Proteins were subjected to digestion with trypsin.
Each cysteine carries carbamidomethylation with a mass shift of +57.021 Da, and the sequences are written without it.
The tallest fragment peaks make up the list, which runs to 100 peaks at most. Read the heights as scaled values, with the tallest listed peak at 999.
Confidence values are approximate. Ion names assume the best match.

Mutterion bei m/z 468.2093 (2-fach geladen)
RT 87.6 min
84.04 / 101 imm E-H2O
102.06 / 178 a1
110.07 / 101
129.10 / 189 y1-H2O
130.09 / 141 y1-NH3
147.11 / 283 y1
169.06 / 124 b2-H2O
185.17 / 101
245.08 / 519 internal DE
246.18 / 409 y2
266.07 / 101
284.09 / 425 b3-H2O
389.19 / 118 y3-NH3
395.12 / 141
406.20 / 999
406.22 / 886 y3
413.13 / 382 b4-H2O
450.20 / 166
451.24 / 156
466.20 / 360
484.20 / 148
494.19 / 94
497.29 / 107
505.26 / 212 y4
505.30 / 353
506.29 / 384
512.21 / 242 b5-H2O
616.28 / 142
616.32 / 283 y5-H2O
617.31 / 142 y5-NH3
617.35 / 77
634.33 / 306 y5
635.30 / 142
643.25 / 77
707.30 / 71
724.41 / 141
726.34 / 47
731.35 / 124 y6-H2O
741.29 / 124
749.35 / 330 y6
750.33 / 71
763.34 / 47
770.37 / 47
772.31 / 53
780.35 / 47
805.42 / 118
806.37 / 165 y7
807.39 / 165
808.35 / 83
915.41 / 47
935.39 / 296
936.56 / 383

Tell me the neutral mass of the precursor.
Mass (neutral) 934.404 Da, computed as (m/z − 1.00728) × 2.

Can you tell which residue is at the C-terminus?
The residue is lysine (K).

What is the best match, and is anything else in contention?
EGDEVCVK, 99%

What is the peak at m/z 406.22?
The m/z 406.22 peak is y3, meaning the last 3 residues (CVK), charge 1+.

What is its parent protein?
Small ribosomal subunit protein bS1 (F7218_05920, A0A7K1P1D4, Helicobacter pylori), residues 245 to 252.

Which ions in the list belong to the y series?
y1, y2, y3, y4, y5, y6 and y7.